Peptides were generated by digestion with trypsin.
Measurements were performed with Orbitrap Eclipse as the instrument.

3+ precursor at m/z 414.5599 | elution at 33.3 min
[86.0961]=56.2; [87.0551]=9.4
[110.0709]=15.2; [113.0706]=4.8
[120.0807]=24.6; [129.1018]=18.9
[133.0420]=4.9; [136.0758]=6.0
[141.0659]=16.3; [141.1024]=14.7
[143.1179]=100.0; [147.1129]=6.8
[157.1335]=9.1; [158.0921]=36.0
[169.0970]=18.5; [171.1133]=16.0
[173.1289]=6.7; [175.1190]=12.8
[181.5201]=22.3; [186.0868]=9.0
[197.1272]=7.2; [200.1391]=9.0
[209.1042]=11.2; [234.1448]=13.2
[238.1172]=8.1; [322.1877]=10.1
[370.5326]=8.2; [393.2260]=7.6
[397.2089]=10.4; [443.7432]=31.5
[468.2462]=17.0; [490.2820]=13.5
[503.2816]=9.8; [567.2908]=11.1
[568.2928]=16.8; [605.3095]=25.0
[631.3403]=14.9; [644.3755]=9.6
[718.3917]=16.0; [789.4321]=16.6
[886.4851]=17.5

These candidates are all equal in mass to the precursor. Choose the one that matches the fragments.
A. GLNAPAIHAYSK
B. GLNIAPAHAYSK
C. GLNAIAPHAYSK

A
b and y ions matched: 10 for A, 6 for B and 8 for C.

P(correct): 0.99
Marked peaks:
- immonium L/I, 86.0961
- immonium N, 87.0551
- immonium H, 110.0709
- y1-H2O, 129.1018
- immonium Y, 136.0758
- internal-AP-CO, 141.1024
- a2, 143.1179
- y1, 147.1129
- internal-NA-CO, 158.0921
- internal-AP, 169.0970
- b2, 171.1133
- internal-NA, 186.0868
- internal-HA, 209.1042
- y2, 234.1448
- internal-AIH, 322.1877
- internal-AIHA, 393.2260
- y3, 397.2089
- y8^2, 443.7432
- y4, 468.2462
- internal-PAIHA, 490.2820
- y5, 605.3095
- y6, 718.3917
- y7, 789.4321
- y8, 886.4851